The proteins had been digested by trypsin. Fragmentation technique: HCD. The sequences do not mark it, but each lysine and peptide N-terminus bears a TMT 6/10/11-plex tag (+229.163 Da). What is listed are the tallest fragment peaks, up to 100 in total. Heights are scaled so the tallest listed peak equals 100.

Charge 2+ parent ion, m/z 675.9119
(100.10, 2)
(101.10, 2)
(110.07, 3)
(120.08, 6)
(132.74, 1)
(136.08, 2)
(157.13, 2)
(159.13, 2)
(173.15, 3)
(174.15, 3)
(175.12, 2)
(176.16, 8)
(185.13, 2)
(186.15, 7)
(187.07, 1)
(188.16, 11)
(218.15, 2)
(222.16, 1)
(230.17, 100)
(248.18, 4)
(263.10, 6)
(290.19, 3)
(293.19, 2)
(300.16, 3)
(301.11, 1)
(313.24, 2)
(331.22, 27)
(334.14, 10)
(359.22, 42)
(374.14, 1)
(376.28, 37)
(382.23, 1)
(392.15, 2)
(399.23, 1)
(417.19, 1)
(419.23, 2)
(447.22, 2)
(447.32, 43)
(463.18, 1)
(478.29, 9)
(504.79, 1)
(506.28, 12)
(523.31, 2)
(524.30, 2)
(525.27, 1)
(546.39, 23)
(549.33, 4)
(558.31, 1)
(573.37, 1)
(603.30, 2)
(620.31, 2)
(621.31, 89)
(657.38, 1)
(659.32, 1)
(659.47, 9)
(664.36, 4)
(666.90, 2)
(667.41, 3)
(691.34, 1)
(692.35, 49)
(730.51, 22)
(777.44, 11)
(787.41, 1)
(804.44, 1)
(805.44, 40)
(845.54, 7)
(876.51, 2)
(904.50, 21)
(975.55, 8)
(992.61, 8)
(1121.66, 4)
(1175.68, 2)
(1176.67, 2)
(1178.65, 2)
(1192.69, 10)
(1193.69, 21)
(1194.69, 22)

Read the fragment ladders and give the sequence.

Precursor at m/z 675.9119 and 2+, hence neutral mass 1349.809 Da.

From the C-terminus, the y series, with water plus one proton (19.018) as its origin:
y1 376.28: +357.26 = K(+229.16)
y2 447.32: +71.04 = A
y3 546.39: +99.07 = V
y4 659.47: +113.08 = L/I
y5 730.51: +71.04 = A
y6 845.54: +115.03 = D
y7 992.61: +147.07 = F
The gap from the last y ion to the whole peptide (MH+) is 358.21, which corresponds to E with the terminal +229.16

Stepping through the b ions from the N-terminus, beginning from a proton (1.007):
b1 359.22: +358.21 = E with the terminal +229.16
b2 506.28: +147.06 = F
b3 621.31: +115.03 = D
b4 692.35: +71.04 = A
b5 805.44: +113.09 = L/I
b6 904.50: +99.06 = V
b7 975.55: +71.05 = A
From the last b ion to the whole peptide (MH+ - H2O): 357.26 = K(+229.16)

The match is EFDALVAK (calculated mass 1349.796 Da). These steps cannot tell L from I.

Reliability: 99%
Ion assignments: 376.28 = y_1+, 447.32 = y_2+, 546.39 = y_3+, 659.47 = y_4+, 730.51 = y_5+, 845.54 = y_6+, 992.61 = y_7+, 359.22 = b_1+, 506.28 = b_2+, 621.31 = b_3+, 692.35 = b_4+, 805.44 = b_5+, 904.50 = b_6+, 975.55 = b_7+, 603.30 = b_3-H2O+, 331.22 = a_1+, 478.29 = a_2+, 664.36 = a_4+, 777.44 = a_5+, 876.51 = a_6+, 157.13 = internal AL-CO, 185.13 = internal AL, 187.07 = internal DA, 263.10 = internal FD, 300.16 = internal DAL, 334.14 = internal FDA, 399.23 = internal DALV, 120.08 = immonium F, 230.17 = tag ion